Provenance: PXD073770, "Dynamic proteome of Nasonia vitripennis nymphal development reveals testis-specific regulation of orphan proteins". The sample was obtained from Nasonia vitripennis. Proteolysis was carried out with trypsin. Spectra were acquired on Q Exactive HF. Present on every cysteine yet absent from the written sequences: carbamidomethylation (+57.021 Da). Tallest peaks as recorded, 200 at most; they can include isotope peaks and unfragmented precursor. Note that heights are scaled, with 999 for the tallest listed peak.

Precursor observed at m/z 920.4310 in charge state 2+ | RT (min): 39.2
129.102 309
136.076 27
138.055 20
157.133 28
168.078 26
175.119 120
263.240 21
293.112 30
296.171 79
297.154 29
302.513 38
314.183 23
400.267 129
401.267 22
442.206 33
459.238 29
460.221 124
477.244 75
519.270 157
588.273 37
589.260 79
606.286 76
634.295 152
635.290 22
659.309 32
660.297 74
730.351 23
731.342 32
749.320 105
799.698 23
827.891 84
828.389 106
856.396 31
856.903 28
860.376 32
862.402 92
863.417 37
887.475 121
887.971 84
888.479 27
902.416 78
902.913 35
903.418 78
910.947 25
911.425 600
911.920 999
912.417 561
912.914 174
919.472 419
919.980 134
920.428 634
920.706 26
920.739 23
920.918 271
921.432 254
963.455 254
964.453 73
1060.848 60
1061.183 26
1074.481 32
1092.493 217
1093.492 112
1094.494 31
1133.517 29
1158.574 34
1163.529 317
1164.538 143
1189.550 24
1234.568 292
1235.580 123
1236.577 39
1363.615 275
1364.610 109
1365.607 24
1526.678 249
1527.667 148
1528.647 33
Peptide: QGKYEAAETLDDCAIR (0.99)
Chemical formula: C76H122N22O29S | Calculated monoisotopic mass: 1838.8469 Da | Explained intensity: 73% | Bond coverage: 13 of 15 | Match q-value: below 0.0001 | Measured neutral mass: 1838.847 Da
What each peak is:
136.076 imm Y
168.078 b2-H2O
175.119 y1
293.112 int YE
296.171 b3-H2O
297.154 b3-NH3
314.183 b3
459.238 b4-H2O
460.221 b4-NH3
477.244 b4
519.270 y4
588.273 b5-H2O
589.260 b5-NH3
606.286 b5
634.295 y5
659.309 b6-H2O
660.297 b6-NH3
730.351 b7-H2O
731.342 b7-NH3
749.320 y6
827.891 y14^2+
828.389 y14^2+ isotope
856.396 y15^2+
856.903 y15^2+ isotope
860.376 b8-NH3
862.402 y7
911.425 prec-H2O^2+
911.920 prec-NH3^2+
912.417 prec-NH3^2+ isotope
912.914 prec-NH3^2+ 2nd isotope
920.428 prec^2+
963.455 y8
964.453 y8 isotope
1074.481 y9-H2O
1092.493 y9
1093.492 y9 isotope
1094.494 y9 2nd isotope
1163.529 y10
1164.538 y10 isotope
1189.550 b11-NH3
1234.568 y11
1235.580 y11 isotope
1236.577 y11 2nd isotope
1363.615 y12
1364.610 y12 isotope
1365.607 y12 2nd isotope
1526.678 y13